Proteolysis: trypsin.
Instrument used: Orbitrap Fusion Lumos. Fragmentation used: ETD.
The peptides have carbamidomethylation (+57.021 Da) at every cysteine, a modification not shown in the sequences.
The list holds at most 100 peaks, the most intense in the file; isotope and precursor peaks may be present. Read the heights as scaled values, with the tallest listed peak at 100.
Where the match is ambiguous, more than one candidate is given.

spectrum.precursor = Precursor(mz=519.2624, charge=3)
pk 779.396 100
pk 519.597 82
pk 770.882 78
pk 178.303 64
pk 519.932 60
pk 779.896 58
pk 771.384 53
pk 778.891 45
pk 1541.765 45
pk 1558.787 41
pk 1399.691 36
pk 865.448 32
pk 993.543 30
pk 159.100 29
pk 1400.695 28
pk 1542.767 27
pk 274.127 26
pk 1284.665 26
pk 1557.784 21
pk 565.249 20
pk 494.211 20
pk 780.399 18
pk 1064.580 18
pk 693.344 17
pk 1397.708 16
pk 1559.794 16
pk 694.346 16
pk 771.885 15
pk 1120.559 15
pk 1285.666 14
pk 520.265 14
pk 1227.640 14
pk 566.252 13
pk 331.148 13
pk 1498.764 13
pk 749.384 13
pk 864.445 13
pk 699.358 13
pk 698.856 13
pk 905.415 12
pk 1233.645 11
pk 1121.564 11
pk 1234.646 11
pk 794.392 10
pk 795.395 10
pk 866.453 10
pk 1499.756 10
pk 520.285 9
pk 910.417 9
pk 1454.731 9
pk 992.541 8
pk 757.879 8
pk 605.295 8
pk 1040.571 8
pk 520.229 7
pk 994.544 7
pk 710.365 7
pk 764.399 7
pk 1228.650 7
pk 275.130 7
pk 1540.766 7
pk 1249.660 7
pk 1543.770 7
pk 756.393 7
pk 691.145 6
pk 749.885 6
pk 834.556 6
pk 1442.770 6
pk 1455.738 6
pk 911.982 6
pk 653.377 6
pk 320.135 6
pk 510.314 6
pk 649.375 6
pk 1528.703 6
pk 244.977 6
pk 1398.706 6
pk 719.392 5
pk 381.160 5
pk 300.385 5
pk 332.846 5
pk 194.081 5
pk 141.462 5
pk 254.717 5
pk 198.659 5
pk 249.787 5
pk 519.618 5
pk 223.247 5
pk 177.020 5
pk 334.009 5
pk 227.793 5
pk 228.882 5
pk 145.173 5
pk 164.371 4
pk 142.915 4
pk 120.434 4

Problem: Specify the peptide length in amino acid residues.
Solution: 14 residues.

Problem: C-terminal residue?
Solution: R, arginine.

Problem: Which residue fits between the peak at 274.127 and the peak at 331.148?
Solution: Gap: 57.021 | Match: glycine (G) | Residue mass: 57.021

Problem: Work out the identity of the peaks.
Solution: 159.100 = z1 | 274.127 = z2 | 331.148 = z3 | 494.211 = z4 | 565.249 = z5 | 693.344 = z6 | 794.392 = z7 | 864.445 = c8 | 992.541 = c9 | 566.252 = z5+H | 795.395 = z7+H | 1120.559 = z10+H | 1233.645 = z11+H | 275.130 = z2 iso1 | 694.346 = z6 iso1 | 1121.564 = z10+H iso1 | 1234.646 = z11+H iso1

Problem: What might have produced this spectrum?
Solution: SGYLLPDTKAYGDR [very high, 99%]

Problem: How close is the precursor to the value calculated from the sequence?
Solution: -1.6 ppm, based on a calculated m/z of 519.2632.